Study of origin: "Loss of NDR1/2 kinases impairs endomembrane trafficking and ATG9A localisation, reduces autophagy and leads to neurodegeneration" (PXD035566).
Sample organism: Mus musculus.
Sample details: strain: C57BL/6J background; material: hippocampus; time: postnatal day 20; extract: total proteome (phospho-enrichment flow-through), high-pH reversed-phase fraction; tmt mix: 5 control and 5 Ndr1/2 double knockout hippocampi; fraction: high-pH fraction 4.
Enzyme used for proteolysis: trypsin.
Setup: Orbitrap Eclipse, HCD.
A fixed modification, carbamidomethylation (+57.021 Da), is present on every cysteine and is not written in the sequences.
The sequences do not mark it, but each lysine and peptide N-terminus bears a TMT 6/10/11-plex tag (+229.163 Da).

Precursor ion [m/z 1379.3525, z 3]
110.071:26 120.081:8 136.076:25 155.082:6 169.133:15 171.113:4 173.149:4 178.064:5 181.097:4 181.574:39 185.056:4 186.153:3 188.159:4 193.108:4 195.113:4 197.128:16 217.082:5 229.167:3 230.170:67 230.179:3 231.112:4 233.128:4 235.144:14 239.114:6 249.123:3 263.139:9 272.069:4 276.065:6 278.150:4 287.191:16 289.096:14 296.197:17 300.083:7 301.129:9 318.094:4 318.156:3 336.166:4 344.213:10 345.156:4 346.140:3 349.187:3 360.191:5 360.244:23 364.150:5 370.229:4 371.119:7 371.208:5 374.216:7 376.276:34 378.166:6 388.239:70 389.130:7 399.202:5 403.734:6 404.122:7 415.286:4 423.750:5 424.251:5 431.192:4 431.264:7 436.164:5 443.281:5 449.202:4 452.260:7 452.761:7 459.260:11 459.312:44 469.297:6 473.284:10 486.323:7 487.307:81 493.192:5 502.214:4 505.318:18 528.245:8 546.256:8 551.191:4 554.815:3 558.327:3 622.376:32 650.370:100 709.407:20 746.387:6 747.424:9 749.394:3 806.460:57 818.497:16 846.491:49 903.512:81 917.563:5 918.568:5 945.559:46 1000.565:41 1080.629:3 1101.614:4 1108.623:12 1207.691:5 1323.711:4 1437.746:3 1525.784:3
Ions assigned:
376.276 → y1
505.318 → y2
709.407 → y4
806.460 → y5
403.734 → y5(2+)
903.512 → y6
452.260 → y6(2+)
1000.565 → y7
1101.614 → y8
287.191 → b1
388.239 → b2
487.307 → b3
650.370 → b4
747.424 → b5
846.491 → b6
945.559 → b7
1108.623 → b8
1207.691 → b9
1437.746 → b11
370.229 → b2-18
469.297 → b3-18
360.244 → a2
459.312 → a3
622.376 → a4
818.497 → a6
917.563 → a7
1080.629 → a8
155.082 → internal PG
169.133 → internal PV-28
195.113 → internal PP
197.128 → internal PV
217.082 → internal SE
235.144 → internal VY-28
239.114 → internal HT
263.139 → internal VY
276.065 → internal DC
289.096 → internal CQ
296.197 → internal PVV
300.083 → internal DDS-18
301.129 → internal YH
318.094 → internal DDS
318.156 → internal HTP-18
336.166 → internal HTP
346.140 → internal FSE-18
349.187 → internal PPPG
360.191 → internal VYP
364.150 → internal FSE
378.166 → internal YVD
389.130 → internal DDSA
399.202 → internal PPGF
404.122 → internal DCQ
431.192 → internal PGFE
436.164 → internal CQF
459.260 → internal VYPV
493.192 → internal YVDD
528.245 → internal PPGFE
551.191 → internal DCQF
558.327 → internal PVVYV
110.071 → immonium H
120.081 → immonium F
136.076 → immonium Y
230.170 → whole tag
452.761 → y6(2+) iso1
918.568 → a7 iso1
Leading candidate: GTVYPVVYVDDSAILDCQFSEFYHTPPPGFEK, probability 0.99
Modifications: only the fixed ones
Elemental formula: C187[13C]8H281N39[15N]2O56S
Monoisotopic mass: 4135.0331 Da
Error: +0.6 ppm
Matched intensity: 85%
Bonds covered: 17 of 31
From protein: SPRY domain-containing protein 7 (Spryd7, Q3TFQ1)
Residues: 157-188
Taxon: Mus musculus
Measured neutral mass: 4135.036 Da
Residues the ladder does not order: S12-H24, G29-F30